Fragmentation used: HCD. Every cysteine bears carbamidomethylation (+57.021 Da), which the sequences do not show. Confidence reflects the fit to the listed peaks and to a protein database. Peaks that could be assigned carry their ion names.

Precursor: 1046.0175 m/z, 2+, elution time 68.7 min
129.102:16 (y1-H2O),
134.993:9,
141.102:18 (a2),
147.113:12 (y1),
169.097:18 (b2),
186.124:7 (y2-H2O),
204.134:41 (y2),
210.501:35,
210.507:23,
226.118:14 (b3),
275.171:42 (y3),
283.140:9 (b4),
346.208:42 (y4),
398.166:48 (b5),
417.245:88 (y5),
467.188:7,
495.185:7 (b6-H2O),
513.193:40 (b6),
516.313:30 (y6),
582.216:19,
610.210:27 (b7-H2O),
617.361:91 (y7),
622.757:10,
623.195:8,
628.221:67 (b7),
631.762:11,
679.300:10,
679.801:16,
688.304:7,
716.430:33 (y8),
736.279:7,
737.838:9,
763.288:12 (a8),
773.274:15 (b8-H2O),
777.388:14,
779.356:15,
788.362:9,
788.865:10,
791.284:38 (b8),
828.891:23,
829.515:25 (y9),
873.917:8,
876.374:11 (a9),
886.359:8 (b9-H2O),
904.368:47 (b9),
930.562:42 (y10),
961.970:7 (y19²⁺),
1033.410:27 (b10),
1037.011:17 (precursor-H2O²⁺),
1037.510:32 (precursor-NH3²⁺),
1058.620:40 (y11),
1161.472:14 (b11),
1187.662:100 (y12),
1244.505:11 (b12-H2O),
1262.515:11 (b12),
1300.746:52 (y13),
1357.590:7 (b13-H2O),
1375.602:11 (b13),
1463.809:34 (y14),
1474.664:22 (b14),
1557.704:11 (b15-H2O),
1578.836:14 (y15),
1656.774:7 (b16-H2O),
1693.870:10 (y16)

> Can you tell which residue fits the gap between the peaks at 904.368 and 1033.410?
Gap of 129.042 observed, consistent with residue mass 129.043 for glutamate (E).

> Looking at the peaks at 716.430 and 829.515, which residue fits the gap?
The spacing of 113.085 matches leucine or isoleucine (L/I), whose residue mass is 113.084.

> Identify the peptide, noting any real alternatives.
PAGGDDDYIEQTLVTVAAAGK
Confidence in the match: 99%